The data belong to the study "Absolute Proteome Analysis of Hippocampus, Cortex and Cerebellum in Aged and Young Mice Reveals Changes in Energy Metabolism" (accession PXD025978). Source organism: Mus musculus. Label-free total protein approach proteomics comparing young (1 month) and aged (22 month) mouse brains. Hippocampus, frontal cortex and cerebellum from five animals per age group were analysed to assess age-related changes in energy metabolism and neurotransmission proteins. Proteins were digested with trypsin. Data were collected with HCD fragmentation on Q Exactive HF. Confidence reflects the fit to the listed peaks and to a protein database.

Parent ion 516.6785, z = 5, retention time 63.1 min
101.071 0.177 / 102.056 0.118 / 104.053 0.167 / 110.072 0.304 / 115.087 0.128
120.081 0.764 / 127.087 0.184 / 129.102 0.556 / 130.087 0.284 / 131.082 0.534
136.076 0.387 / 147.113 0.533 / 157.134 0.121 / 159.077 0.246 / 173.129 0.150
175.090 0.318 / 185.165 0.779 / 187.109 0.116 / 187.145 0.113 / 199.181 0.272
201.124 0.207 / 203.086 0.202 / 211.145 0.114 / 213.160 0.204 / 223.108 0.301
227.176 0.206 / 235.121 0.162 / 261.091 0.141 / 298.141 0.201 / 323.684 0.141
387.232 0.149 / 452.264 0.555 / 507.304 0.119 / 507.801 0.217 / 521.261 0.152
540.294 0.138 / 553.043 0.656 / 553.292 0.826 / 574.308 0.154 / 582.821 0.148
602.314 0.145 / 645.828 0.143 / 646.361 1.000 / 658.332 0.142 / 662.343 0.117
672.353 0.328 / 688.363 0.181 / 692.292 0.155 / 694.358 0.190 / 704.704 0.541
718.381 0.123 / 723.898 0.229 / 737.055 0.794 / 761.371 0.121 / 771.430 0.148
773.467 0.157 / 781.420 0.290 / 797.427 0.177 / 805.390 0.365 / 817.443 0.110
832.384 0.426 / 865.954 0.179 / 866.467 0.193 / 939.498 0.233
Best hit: VLSAPPHFHFGQTNRTPEFLRK - fairly confident, 90%
Modified residues: none
Chemical formula: C119H179N35O30
Monoisotopic mass: 2578.3557 Da
Mass error: +0.2 ppm
Explained intensity: 35%
Source protein: Elongation factor 1-gamma (Eef1g, Q9D8N0)
Location: 31-52
Neutral mass: 2578.356 Da
Order not shown by the fragments: V1-L2, S3-A4, G11-R21
Matched peaks:
| m/z | ion |
|---|---|
| 147.11 | y1 |
| 723.90 | y12(2+) |
| 797.43 | y13(2+) |
| 865.95 | y14(2+) |
| 939.50 | y15(2+) |
| 672.35 | y16(3+) |
| 704.70 | y17(3+) |
| 737.06 | y18(3+) |
| 213.16 | b2 |
| 129.10 | y1-H2O |
| 130.09 | y1-NH3 |
| 185.17 | a2 |
| 101.07 | immonium Q |
| 102.06 | immonium E |
| 110.07 | immonium H |
| 120.08 | immonium F |